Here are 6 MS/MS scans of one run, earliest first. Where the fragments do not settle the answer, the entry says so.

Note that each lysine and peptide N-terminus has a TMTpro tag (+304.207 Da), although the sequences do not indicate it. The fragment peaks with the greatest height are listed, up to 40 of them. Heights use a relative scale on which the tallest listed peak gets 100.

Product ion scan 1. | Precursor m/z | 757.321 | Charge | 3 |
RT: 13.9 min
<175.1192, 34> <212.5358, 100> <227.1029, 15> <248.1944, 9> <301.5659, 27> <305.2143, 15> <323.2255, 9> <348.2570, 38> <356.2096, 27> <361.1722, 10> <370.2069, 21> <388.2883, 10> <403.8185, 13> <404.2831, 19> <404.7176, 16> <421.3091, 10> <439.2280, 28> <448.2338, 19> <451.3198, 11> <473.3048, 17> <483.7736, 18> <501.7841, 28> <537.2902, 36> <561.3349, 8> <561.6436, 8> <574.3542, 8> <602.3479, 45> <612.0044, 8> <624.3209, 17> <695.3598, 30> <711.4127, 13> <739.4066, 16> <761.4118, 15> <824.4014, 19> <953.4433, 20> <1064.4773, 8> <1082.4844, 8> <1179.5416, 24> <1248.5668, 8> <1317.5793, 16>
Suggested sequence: VS[Phospho]EHSS[Phospho]PEEEASPHQR
Match confidence: 85%
Other candidates: VS[Phospho]EHS[Phospho]SPEEEASPHQR [10%]
Same sequence; the site is what is uncertain.
Modifications: phosphorylation on S2 and phosphorylation on S6; Formula: C81[13C]7H139N25[15N]2O39P2; Calculated mass: 2268.9374 Da; Neutral mass: 2268.941 Da
Annotated peaks (top candidate):
- y1, 175.1192
- internal-PE, 227.1029
- tag ion, 305.2143
- b4-H3PO4++, 370.2069
- b1, 404.2831
- b2-H3PO4, 473.3048
- y4, 537.2902
- b3-H3PO4, 602.3479
- y5, 624.3209
- y6, 695.3598
- b4-H3PO4, 739.4066
- y7, 824.4014
- y8, 953.4433
- y9-H2O, 1064.4773
- y9, 1082.4844
- y10, 1179.5416
- y11-H3PO4, 1248.5668

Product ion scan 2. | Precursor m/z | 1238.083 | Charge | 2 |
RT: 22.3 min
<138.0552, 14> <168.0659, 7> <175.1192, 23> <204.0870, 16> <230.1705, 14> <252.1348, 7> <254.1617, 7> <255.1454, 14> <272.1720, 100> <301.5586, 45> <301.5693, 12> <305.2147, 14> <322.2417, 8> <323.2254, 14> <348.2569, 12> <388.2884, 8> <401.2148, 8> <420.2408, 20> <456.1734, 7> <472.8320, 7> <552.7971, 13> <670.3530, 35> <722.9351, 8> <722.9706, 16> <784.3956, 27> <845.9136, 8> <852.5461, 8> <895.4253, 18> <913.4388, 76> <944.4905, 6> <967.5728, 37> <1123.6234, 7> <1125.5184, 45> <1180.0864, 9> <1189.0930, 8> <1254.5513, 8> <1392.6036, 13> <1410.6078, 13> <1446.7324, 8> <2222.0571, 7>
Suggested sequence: DKDSS[Phospho]EPDENPATEPR
Match confidence: 80%
Other candidates: DKDS[Phospho]SEPDENPATEPR [20%]
Same sequence; the site is what is uncertain.
Neutral mass: 2474.151 Da
Annotated peaks (top candidate):
- y1, 175.1192
- y2-H2O, 254.1617
- y2-NH3, 255.1454
- y2, 272.1720
- tag ion, 305.2147
- y3, 401.2148
- b1, 420.2408
- internal-PDEN, 456.1734
- y6, 670.3530
- y7, 784.3956
- b2, 852.5461
- y8-H2O, 895.4253
- y8, 913.4388
- b3, 967.5728
- b5-H3PO4, 1123.6234
- y10, 1125.5184
- parent-H3PO4++, 1189.0930
- y11, 1254.5513
- y13-H3PO4, 1410.6078

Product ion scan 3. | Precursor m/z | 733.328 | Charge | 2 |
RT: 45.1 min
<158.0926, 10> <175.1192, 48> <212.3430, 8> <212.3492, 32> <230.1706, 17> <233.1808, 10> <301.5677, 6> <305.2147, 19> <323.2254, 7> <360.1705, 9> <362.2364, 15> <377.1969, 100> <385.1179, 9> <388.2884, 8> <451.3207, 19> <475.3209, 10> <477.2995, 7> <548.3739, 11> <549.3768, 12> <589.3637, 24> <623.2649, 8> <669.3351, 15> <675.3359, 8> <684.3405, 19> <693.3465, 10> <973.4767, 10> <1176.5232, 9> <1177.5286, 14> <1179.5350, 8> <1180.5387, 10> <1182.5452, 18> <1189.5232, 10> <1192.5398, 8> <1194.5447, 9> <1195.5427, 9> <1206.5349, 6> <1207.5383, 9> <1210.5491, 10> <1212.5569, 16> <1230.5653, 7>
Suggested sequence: GLNSS[Phospho]MDMAR
Match confidence: 55%
Other candidates: GLNS[Phospho]SMDMAR [45%]
Same sequence; the site is what is uncertain.
Neutral mass: 1464.641 Da
Annotated peaks (top candidate):
- y1-NH3, 158.0926
- y1, 175.1192
- tag ion, 305.2147
- y3-NH3, 360.1705
- b1, 362.2364
- y3, 377.1969
- b2, 475.3209
- b3, 589.3637
- y5, 623.2649
- parent-H3PO4++, 684.3405

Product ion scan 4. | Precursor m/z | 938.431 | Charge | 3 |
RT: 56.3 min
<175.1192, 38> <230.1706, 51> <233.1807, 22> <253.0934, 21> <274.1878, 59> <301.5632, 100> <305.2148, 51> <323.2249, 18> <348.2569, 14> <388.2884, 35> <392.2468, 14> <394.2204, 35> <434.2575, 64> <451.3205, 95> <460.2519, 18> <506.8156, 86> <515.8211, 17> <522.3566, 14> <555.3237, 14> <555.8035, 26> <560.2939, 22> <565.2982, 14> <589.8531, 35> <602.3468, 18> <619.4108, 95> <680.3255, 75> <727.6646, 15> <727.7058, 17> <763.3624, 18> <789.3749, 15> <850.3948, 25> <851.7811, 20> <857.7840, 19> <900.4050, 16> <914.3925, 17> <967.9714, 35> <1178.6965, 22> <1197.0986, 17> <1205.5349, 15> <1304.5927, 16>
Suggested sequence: EMDM[Oxidation]SPEEVAPS[Phospho]PRAS[Phospho]PAK
Match confidence: 85%
Modifications: oxidation on M4, phosphorylation on S12 and phosphorylation on S16; Formula: C100[13C]14H189N25[15N]4O44P2S2; Calculated mass: 2812.2711 Da; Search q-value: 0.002; Neutral mass: 2812.271 Da
Annotated peaks:
- tag ion, 305.2148
- b1, 434.2575
- y1, 451.3205
- y7-H3PO4++, 506.8156
- y2, 522.3566
- y7++, 555.8035
- b2, 565.2982
- y3, 619.4108
- b3, 680.3255
- b4-CH4SO, 763.3624
- b5-CH4SO, 850.3948
- b5, 914.3925
- b8-CH4SO, 1205.5349
- b9-CH4SO, 1304.5927

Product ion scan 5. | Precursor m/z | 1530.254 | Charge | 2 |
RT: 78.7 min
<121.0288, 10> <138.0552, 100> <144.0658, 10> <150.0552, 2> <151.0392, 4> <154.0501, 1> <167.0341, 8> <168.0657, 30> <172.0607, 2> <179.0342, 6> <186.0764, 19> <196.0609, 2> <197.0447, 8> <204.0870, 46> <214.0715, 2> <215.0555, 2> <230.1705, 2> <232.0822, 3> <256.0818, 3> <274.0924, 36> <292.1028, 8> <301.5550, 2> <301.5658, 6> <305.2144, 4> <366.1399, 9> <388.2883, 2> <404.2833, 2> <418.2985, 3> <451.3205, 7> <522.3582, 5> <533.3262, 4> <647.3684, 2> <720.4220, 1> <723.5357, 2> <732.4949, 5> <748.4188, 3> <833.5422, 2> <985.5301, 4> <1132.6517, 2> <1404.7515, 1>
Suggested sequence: LDNTPAS[Phospho]PPRS[Phospho]PTEPSDTPIAK
Match confidence: 45%
Other candidates: LDNTPAS[Phospho]PPRSPT[Phospho]EPSDTPIAK [20%]; LDNTPASPPRS[Phospho]PT[Phospho]EPSDTPIAK [15%]
Same sequence; the site is what is uncertain.
Neutral mass: 3058.493 Da
Annotated peaks (top candidate):
- tag ion, 305.2144
- b1, 418.2985
- y1, 451.3205
- y2, 522.3582
- b2, 533.3262
- b3, 647.3684
- a4, 720.4220
- y4, 732.4949
- b4, 748.4188
- y5, 833.5422
- b7-H3PO4, 985.5301
- y8, 1132.6517

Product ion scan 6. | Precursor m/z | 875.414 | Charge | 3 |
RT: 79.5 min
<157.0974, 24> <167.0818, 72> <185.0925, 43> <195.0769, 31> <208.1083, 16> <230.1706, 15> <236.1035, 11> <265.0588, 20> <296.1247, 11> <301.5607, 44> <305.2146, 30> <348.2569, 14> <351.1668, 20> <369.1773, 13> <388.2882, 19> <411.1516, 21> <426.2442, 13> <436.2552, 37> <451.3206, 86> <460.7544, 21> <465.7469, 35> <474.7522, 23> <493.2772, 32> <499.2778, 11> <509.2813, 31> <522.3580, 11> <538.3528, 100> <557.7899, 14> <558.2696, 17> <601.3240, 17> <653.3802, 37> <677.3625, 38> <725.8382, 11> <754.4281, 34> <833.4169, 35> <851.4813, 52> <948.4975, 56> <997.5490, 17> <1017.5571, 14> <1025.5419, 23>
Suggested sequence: MGPSSS[Phospho]PIPSPSPS[Phospho]PTDSK
Match confidence: 75%
Other candidates: MGPSS[Phospho]SPIPSPSPS[Phospho]PTDSK [10%]; MGPSSSPIPS[Phospho]PSPS[Phospho]PTDSK [5%]
Same sequence; the site is what is uncertain.
Neutral mass: 2623.220 Da
Annotated peaks (top candidate):
- internal-PS-CO, 157.0974
- internal-PS-H2O, 167.0818
- internal-PS, 185.0925
- internal-S[Phospho]P, 265.0588
- tag ion, 305.2146
- internal-PSPS, 369.1773
- y5++, 426.2442
- b1, 436.2552
- y1, 451.3206
- y6-H3PO4++, 460.7544
- b2, 493.2772
- y7-H3PO4++, 509.2813
- y2, 538.3528
- y7++, 558.2696
- y9-H3PO4++, 601.3240
- y3, 653.3802
- b4, 677.3625
- y4, 754.4281
- b6-H3PO4, 833.4169
- y5, 851.4813
- y7-H3PO4, 1017.5571

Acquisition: Organism of origin: Mus musculus. Experimental condition: material: brain. Digestion of the proteins employed trypsin. The spectra come from Q Exactive HF, and fragmentation was by HCD.